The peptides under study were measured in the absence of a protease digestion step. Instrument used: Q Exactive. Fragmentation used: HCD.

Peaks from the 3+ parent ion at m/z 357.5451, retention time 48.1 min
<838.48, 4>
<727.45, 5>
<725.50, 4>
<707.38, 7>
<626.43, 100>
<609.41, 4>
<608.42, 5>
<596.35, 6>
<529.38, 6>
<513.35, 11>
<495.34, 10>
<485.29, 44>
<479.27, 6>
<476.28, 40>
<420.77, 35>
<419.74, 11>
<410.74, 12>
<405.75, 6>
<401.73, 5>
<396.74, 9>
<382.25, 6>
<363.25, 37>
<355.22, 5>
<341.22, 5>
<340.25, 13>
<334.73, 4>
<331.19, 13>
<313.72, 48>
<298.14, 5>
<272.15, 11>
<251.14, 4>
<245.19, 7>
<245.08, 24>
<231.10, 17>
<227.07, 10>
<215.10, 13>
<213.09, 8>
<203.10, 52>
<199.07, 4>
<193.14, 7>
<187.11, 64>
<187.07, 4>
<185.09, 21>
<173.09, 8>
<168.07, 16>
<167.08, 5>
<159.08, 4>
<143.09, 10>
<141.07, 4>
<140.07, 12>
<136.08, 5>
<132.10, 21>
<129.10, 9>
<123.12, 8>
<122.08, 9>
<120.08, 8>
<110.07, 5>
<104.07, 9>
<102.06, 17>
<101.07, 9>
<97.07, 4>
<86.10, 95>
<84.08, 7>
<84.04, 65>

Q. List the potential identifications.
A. TEDVPRKLL (prob. 0.99)

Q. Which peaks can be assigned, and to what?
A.
mz,ion
84.04,imm. E-H2O
84.08,imm. K-NH3
86.10,imm. L/I
102.06,imm. E
132.10,y1
187.11,internal-DV-CO
203.10,a2
213.09,b2-H2O
215.10,internal-DV
227.07,internal-ED-H2O
231.10,b2
245.08,internal-ED
245.19,y2
313.72,y5++
363.25,y6++
382.25,internal-PRK
420.77,y7++
476.28,y8-H2O++
485.29,y8++
495.34,internal-PRKL
529.38,y4
609.41,y5-NH3
626.43,y5
725.50,y6

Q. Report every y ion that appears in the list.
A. y1, y2, y4, y5, y6, y7 and y8.